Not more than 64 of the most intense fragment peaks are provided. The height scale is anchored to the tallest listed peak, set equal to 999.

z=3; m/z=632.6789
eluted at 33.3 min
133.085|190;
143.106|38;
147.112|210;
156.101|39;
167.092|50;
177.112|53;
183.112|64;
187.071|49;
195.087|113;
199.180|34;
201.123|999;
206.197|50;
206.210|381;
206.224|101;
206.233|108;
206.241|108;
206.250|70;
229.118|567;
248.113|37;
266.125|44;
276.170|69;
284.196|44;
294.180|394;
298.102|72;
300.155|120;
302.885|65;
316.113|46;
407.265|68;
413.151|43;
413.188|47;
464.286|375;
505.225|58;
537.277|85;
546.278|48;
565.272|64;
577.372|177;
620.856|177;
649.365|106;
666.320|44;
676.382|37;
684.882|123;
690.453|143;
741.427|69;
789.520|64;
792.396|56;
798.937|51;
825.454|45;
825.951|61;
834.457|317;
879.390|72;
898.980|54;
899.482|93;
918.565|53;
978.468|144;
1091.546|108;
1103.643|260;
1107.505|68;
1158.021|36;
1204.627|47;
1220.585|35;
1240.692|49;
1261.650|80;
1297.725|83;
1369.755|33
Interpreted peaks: 147.112 (y(1)), 167.092 (int. GH-CO), 187.071 (int. AD), 195.087 (int. GH), 201.123 (a(2)), 229.118 (b(2)), 266.125 (int. AGH), 276.170 (y(2)-H2O), 284.196 (int. LIG), 294.180 (y(2)), 298.102 (int. EAD-H2O), 300.155 (b(3)), 316.113 (int. EAD), 407.265 (y(3)), 464.286 (y(4)), 577.372 (y(5)), 620.856 (y(11)^2+), 649.365 (y(12)^2+), 684.882 (y(13)^2+), 690.453 (y(6)), 741.427 (y(14)^2+), 789.520 (y(7)), 798.937 (y(15)^2+), 825.454 (y(16)-H2O^2+), 825.951 (y(16)-NH3^2+), 834.457 (y(16)^2+), 898.980 (y(17)^2+), 899.482 (y(17)^2+ 13C), 918.565 (y(8)), 978.468 (b(10)), 1103.643 (y(10)), 1107.505 (b(11)), 1240.692 (y(11)), 1297.725 (y(12))
Top candidate: VEADLAGHGQEVLIGLFK [0.99]
PTMs: none; Molecular formula: C86H138N22O26; Monoisotopic mass: 1895.0153 Da; Precursor error: -0.2 ppm; Protein's organism: Mus musculus; Residues the ladder does not order: G9-Q10

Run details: The sample derives from Mus musculus. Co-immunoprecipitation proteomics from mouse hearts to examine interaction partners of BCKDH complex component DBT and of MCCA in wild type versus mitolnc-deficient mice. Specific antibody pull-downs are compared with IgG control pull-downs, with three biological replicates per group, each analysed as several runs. Sample details: genotype: wild type; treatment: anti-MCCA antibody pull-down. Proteolytic enzyme: trypsin. Acquisition: HCD on Q Exactive.